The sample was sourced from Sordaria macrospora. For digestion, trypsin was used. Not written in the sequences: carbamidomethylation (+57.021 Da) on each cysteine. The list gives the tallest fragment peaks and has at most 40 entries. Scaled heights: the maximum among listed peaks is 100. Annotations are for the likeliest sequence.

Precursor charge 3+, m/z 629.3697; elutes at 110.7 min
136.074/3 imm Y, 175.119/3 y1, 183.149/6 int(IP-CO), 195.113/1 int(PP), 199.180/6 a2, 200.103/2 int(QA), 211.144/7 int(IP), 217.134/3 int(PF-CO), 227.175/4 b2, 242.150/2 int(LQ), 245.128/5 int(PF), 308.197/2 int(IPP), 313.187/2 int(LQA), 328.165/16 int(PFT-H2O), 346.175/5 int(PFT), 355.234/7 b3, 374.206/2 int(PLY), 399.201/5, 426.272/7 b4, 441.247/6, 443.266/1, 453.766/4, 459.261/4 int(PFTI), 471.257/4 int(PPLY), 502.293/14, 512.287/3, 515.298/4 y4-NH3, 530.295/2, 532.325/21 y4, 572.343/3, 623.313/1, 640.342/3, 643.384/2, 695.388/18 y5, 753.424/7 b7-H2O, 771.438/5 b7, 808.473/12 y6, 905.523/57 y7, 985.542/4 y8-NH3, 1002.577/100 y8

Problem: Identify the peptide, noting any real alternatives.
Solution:
#1 ILQAPFTIPPLYPFIR, very high, 99%

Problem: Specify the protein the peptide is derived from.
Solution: Uncharacterized protein (SMACR_00261, A0A8S9A432), residues 575 to 590.

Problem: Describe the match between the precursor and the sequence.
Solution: Theoretical m/z 629.3695; mass error +0.4 ppm.

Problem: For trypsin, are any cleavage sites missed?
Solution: No missed sites.